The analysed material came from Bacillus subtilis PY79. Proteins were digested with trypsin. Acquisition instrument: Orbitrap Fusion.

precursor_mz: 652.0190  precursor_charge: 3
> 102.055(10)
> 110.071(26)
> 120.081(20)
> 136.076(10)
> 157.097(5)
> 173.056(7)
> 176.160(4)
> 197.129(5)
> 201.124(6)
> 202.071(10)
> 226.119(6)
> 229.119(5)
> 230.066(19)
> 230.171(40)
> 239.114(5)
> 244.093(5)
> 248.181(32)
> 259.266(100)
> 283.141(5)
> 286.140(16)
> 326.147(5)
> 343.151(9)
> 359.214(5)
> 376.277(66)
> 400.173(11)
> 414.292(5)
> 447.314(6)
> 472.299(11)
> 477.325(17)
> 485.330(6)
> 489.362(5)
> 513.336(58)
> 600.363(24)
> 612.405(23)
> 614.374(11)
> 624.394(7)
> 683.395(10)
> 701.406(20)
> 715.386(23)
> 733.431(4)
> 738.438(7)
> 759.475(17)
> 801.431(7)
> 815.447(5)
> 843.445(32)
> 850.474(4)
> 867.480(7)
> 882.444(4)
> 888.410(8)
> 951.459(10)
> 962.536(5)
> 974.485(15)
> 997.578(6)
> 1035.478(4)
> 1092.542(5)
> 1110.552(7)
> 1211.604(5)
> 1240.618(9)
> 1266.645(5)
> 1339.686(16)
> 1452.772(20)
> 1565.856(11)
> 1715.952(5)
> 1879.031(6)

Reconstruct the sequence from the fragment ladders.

The neutral mass is 1953.035 Da for the 3+ precursor at m/z 652.0190.

Series: y; read from: C-terminus; start: water plus a proton (19.018):
y1 376.277: +357.259 = K(+229.16)
y2 477.325: +101.048 = T
y3 624.394: +147.069 = F
y4 738.438: +114.044 = N
y5 867.480: +129.042 = E
How far from the last y ion to MH+? 1086.56 = a gap (residues unknown)

b ladder, read from the N-terminal end, beginning with a proton (1.007):
b1 359.214: +358.207 = E with the terminal +229.16
b2 472.299: +113.085 = L/I
b3 600.363: +128.064 = Q
b4 715.386: +115.023 = D
b5 843.445: +128.059 = Q
b6 974.485: +131.040 = M

Given the precursor mass, the b ion at 974.485 and the y ion at 867.480 break bonds that are 113.08 apart: L/I

The sequence assigned to this spectrum is [TMT6plex]-EIQDQMIENFTK[TMT6plex], and its computed mass is 1953.028 Da. The ladders do not distinguish L from I.

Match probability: 0.99
Explained peaks:
y1	376.28
y2	477.33
y3	624.39
y4	738.44
y5	867.48
b1	359.21
b2	472.30
b3	600.36
b4	715.39
b5	843.45
b6	974.49
a5	815.45
imm. E	102.06
imm. F	120.08
whole tag	230.17